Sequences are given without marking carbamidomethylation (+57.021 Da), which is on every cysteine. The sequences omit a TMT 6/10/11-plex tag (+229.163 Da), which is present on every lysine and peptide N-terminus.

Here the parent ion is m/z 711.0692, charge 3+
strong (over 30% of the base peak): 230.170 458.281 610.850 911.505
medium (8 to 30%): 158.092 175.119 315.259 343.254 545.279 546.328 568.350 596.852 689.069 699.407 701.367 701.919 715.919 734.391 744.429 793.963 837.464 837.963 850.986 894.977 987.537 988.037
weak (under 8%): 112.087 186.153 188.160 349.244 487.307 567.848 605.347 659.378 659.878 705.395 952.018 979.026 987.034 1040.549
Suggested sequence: IDFEKEPLGVNAQGR
Chance of being right: 99%
Other contenders: none found
Calculated mass: 2130.1839 Da; Precursor mass error: +0.9 ppm; Intensity explained: 79%; Protein match: Cytoplasmic aconitate hydratase (Aco1, P28271); Residues: 568-582; Measured neutral mass: 2130.186 Da; Order taken from the database: A12-G14
Matched peaks: {"112.087": "R-NH3 immonium", "158.092": "y1-NH3", "175.119": "y1", "230.170": "cleaved tag", "315.259": "a1", "343.254": "b1", "458.281": "b2", "487.307": "internal EK", "545.279": "y5", "546.328": "b5(2+)", "605.347": "b3", "610.850": "b6(2+)", "659.378": "b7(2+)", "659.878": "b7(2+)+i", "699.407": "y11(2+)", "701.367": "y7", "705.395": "precursor-NH3(3+)", "715.919": "b8(2+)", "734.391": "b4", "744.429": "b9(2+)", "793.963": "b10(2+)", "837.464": "y13(2+)", "837.963": "y13(2+)+i", "850.986": "b11(2+)", "894.977": "y14(2+)", "911.505": "y9", "1040.549": "y10"}

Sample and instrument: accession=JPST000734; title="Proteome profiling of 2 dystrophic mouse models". This sample is of Mus musculus origin. The sample: strain: C57BL/6 background; material: tibialis anterior muscle; health: mixed: healthy and Duchenne muscular dystrophy models; multiplexed genotypes: wild type, mdx, mdx52 (3 mice each); fraction: IEF fraction 66. The enzyme used for digestion was trypsin. These are HCD spectra acquired on Q Exactive.